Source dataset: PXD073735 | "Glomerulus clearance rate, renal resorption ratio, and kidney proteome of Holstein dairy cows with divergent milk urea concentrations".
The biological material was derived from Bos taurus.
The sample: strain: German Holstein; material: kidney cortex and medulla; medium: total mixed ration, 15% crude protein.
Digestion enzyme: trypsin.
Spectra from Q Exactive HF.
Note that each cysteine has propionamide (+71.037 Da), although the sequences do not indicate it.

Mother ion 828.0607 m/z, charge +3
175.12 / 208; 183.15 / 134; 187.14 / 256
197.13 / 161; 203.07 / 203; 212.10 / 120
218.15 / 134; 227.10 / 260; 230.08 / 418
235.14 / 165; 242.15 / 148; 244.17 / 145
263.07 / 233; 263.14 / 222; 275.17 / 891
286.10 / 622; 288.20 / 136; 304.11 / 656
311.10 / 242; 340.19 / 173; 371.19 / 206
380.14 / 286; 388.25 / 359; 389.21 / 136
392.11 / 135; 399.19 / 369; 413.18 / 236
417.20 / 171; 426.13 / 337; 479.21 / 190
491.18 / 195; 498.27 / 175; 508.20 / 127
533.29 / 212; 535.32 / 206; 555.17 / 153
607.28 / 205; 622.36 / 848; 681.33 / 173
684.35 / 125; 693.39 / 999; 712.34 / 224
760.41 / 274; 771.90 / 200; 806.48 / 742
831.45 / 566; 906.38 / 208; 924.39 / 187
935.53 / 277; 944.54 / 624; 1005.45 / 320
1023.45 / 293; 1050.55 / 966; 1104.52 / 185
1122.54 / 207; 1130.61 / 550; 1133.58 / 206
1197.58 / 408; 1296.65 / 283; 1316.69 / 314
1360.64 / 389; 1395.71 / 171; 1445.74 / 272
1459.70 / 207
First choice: SDTIQTDYVVYM(ox)DELASFIGAK
Conf.: confident, 99%
PTMs: oxidation on M12; Calculated monoisotopic mass: 2481.1621 Da; From protein: Flavin-containing monooxygenase 3 (FMO3, Q8HYJ9); Neutral mass: 2481.160 Da; Order taken from the database: S1-D2, Q5-Y8, D13-E14, A21-K22
Matched peaks: 203.07 b(2), 218.15 y(2), 235.14 internal-YV-CO, 242.15 internal-IQ, 263.07 internal-M(ox)D, 263.14 internal-YV, 275.17 y(3), 286.10 b(3)-H2O, 304.11 b(3), 311.10 internal-YM(ox), 380.14 internal-TDY, 388.25 y(4), 389.21 a(4), 392.11 internal-M(ox)DE, 399.19 b(4)-H2O, 417.20 b(4), 426.13 internal-YM(ox)D, 479.21 internal-TDYV, 508.20 internal-QTDY, 535.32 y(5), 555.17 internal-YM(ox)DE, 622.36 y(6), 693.39 y(7), 806.48 y(8), 906.38 b(8)-H2O, 924.39 b(8), 1005.45 b(9)-H2O, 1023.45 b(9), 1050.55 y(10), 1104.52 b(10)-H2O, 1122.54 b(10), 1133.58 y(11)-CH4SO, 1197.58 y(11), 1296.65 y(12)-CH4SO, 1360.64 y(12), 1395.71 y(13)-CH4SO, 1459.70 y(13)